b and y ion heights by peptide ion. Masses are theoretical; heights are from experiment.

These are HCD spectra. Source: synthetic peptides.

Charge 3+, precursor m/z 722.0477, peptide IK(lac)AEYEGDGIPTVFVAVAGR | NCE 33
MZ 175.119 INT 4 [y1]
MZ 232.140 INT 2 [y2]
MZ 303.178 INT 4 [y3]
MZ 314.207 INT 8 [b2]
MZ 385.245 INT 7 [b3]
MZ 402.246 INT 7 [y4]
MZ 403.700 INT 3 [b6^2]
MZ 432.211 INT 1 [b7^2]
MZ 473.283 INT 18 [y5]
MZ 508.798 INT 13 [y10^2]
MZ 514.287 INT 8 [b4]
MZ 572.352 INT 17 [y6]
MZ 623.304 INT 1 [b11^2]
MZ 677.350 INT 8 [b5]
MZ 719.420 INT 34 [y7]
MZ 806.393 INT 4 [b6]
MZ 818.488 INT 19 [y8]
MZ 863.415 INT 2 [b7]
MZ 919.536 INT 14 [y9]
MZ 978.441 INT 2 [b8]
MZ 1016.589 INT 100 [y10]
MZ 1035.463 INT 12 [b9]
MZ 1148.547 INT 3 [b10]

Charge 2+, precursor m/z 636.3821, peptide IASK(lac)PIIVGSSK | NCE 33
MZ 147.113 INT 5 [y1]
MZ 185.128 INT 21 [b2]
MZ 234.145 INT 2 [y2]
MZ 272.160 INT 2 [b3]
MZ 321.177 INT 2 [y3]
MZ 378.198 INT 11 [y4]
MZ 400.747 INT 7 [y8^2]
MZ 472.277 INT 1 [b4]
MZ 477.267 INT 16 [y5]
MZ 500.806 INT 7 [y9^2]
MZ 590.351 INT 12 [y6]
MZ 703.435 INT 4 [y7]
MZ 800.488 INT 100 [y8]
MZ 1000.604 INT 5 [y9]
MZ 1087.636 INT 16 [y10]
MZ 1158.673 INT 6 [y11]

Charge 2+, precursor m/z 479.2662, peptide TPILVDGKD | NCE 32
MZ 199.108 INT 35 [b2]
MZ 262.140 INT 12 [y2]
MZ 312.192 INT 31 [b3]
MZ 319.161 INT 42 [y3]
MZ 425.276 INT 16 [b4]
MZ 428.742 INT 45 [y8^2]
MZ 434.188 INT 42 [y4]
MZ 533.257 INT 47 [y5]
MZ 639.371 INT 5 [b6]
MZ 646.341 INT 100 [y6]
MZ 759.425 INT 45 [y7]
MZ 856.477 INT 12 [y8]

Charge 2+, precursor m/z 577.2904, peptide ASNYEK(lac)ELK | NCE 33
MZ 147.113 INT 61 [y1]
MZ 159.076 INT 37 [b2]
MZ 260.197 INT 39 [y2]
MZ 273.119 INT 15 [b3]
MZ 389.239 INT 23 [y3]
MZ 436.183 INT 3 [b4]
MZ 441.234 INT 13 [y6^2]
MZ 589.356 INT 89 [y4]
MZ 718.398 INT 98 [y5]
MZ 881.461 INT 100 [y6]
MZ 995.504 INT 66 [y7]
MZ 1007.468 INT 4 [b8]
MZ 1082.536 INT 13 [y8]

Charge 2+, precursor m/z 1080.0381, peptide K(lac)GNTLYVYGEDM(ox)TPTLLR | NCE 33
MZ 175.119 INT 61 [y1]
MZ 258.145 INT 30 [b2]
MZ 288.203 INT 16 [y2]
MZ 372.188 INT 55 [b3]
MZ 401.287 INT 8 [y3]
MZ 473.235 INT 36 [b4]
MZ 586.320 INT 17 [b5]
MZ 599.388 INT 54 [y5]
MZ 700.435 INT 14 [y6]
MZ 749.383 INT 9 [b6]
MZ 847.471 INT 28 [y7]
MZ 848.451 INT 11 [b7]
MZ 962.498 INT 11 [y8]
MZ 1091.540 INT 11 [y9]
MZ 1148.562 INT 95 [y10]
MZ 1311.625 INT 100 [y11]
MZ 1312.606 INT 67 [b11]
MZ 1410.693 INT 63 [y12]
MZ 1573.757 INT 65 [y13]

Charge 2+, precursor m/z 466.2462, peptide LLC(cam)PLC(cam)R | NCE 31
MZ 175.119 INT 8 [y1]
MZ 227.175 INT 17 [b2]
MZ 273.147 INT 11 [y4^2]
MZ 335.150 INT 8 [y2]
MZ 353.162 INT 20 [y5^2]
MZ 387.206 INT 5 [b3]
MZ 448.234 INT 10 [y3]
MZ 545.286 INT 100 [y4]
MZ 705.317 INT 81 [y5]
MZ 818.401 INT 8 [y6]

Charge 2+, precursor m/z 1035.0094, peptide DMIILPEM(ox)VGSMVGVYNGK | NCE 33
MZ 147.113 INT 11 [y1]
MZ 204.134 INT 11 [y2]
MZ 247.075 INT 65 [b2]
MZ 318.177 INT 12 [y3]
MZ 360.159 INT 100 [b3]
MZ 473.243 INT 33 [b4]
MZ 481.241 INT 16 [y4]
MZ 580.309 INT 3 [y5]
MZ 586.327 INT 4 [b5]
MZ 637.330 INT 22 [y6]
MZ 736.399 INT 9 [y7]
MZ 742.350 INT 5 [y14^2]
MZ 798.892 INT 5 [y15^2]
MZ 867.439 INT 4 [y8]
MZ 954.471 INT 6 [y9]
MZ 1011.493 INT 23 [y10]
MZ 1110.561 INT 8 [y11]
MZ 1257.597 INT 6 [y12]
MZ 1483.692 INT 20 [y14]

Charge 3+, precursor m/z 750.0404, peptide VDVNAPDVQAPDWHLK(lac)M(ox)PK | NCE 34
MZ 147.113 INT 100 [y1]
MZ 215.103 INT 53 [b2]
MZ 244.166 INT 74 [y2]
MZ 391.201 INT 19 [y3]
MZ 655.832 INT 20 [y10^2]
MZ 875.435 INT 30 [y14^2]
MZ 1142.566 INT 16 [y8]
MZ 1239.619 INT 58 [y9]
MZ 1310.656 INT 20 [y10]

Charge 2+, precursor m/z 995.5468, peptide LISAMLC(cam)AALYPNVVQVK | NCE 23
MZ 147.113 INT 4 [y1]
MZ 227.175 INT 2 [b2]
MZ 246.181 INT 7 [y2]
MZ 314.207 INT 2 [b3]
MZ 374.240 INT 15 [y3]
MZ 385.245 INT 4 [b4]
MZ 473.308 INT 12 [y4]
MZ 516.285 INT 19 [b5]
MZ 572.377 INT 1 [y5]
MZ 629.369 INT 14 [b6]
MZ 686.420 INT 1 [y6]
MZ 737.908 INT 1 [y13^2]
MZ 783.472 INT 100 [y7]
MZ 789.400 INT 8 [b7]
MZ 803.428 INT 2 [y14^2]
MZ 838.947 INT 1 [y15^2]
MZ 860.437 INT 15 [b8]
MZ 882.463 INT 3 [y16^2]
MZ 931.474 INT 34 [b9]
MZ 946.536 INT 87 [y8]
MZ 1044.558 INT 32 [b10]
MZ 1059.620 INT 40 [y9]
MZ 1130.657 INT 29 [y10]
MZ 1201.694 INT 19 [y11]
MZ 1207.621 INT 27 [b11]
MZ 1361.725 INT 26 [y12]
MZ 1474.809 INT 10 [y13]
MZ 1517.786 INT 3 [b14]
MZ 1605.849 INT 2 [y14]
MZ 1616.854 INT 2 [b15]
MZ 1744.912 INT 1 [b16]